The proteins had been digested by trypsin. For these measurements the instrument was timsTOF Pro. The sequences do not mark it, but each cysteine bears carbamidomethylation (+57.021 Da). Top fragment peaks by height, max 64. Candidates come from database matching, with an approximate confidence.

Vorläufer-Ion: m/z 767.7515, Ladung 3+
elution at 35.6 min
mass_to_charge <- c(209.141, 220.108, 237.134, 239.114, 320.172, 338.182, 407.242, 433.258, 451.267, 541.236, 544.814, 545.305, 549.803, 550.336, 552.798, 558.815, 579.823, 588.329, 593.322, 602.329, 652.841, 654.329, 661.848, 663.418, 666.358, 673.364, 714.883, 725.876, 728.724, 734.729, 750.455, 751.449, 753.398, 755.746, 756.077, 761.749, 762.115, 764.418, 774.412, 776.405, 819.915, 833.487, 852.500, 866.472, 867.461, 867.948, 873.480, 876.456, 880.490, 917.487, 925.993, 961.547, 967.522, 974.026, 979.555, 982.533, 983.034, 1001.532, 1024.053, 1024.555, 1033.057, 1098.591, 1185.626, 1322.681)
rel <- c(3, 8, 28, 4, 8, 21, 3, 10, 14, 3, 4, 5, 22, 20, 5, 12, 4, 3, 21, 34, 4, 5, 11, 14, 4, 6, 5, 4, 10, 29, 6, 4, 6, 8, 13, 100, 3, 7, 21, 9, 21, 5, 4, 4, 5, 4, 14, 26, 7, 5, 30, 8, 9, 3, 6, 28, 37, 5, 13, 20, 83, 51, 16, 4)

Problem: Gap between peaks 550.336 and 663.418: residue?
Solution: They sit 113.082 apart, and that matches leucine or isoleucine (L/I) (residue mass 113.084).

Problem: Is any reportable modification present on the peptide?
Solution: No.

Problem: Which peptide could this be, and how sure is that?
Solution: VHTIVISTQHSPQVTQEQLR
How sure: 99%
Other possibilities: none

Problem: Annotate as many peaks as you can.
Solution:
ion	m/z
a(2)	209.141
b(2)	237.134
int HT	239.114
b(3)-H2O	320.172
b(3)	338.182
b(4)-H2O	433.258
b(4)	451.267
y(4)	545.305
y(9)++	549.803
b(5)	550.336
b(10)++	558.815
y(10)++	593.322
b(11)++	602.329
y(11)-H2O++	652.841
y(11)++	661.848
b(6)	663.418
y(5)	673.364
b(13)++	714.883
y(12)++	725.876
y(19)+++	734.729
b(7)	750.455
parent-H2O+++	761.749
b(14)++	764.418
y(6)	774.412
y(13)++	776.405
y(14)++	819.915
b(8)-H2O	833.487
y(15)-NH3++	867.948
y(7)	873.480
y(15)++	876.456
y(16)-NH3++	917.487
y(16)++	925.993
b(9)-H2O	961.547
y(17)-NH3++	974.026
b(9)	979.555
y(17)++	982.533
y(17)++ isotope	983.034
y(8)	1001.532
y(18)-H2O++	1024.053
y(18)-H2O++ isotope	1024.555
y(18)++	1033.057
y(9)	1098.591
y(10)	1185.626
y(11)	1322.681